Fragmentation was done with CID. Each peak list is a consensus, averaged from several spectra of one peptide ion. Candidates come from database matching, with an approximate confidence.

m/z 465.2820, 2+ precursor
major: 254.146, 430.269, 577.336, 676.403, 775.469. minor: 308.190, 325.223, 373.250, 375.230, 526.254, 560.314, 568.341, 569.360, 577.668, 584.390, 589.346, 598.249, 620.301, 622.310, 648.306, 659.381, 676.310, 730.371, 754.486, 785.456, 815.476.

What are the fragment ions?
373.250 -> y3 +VVR | 430.269 -> y4 +G | 577.336 -> y5 +F | 676.403 -> y6 +V | 775.469 -> y7 +V | 254.146 -> b3 +GPV | 560.314 -> y5-NH3 | 659.381 -> y6-NH3

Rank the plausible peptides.
GPVVFGVVR
Estimated probability: 99%
Lower-ranked matches: none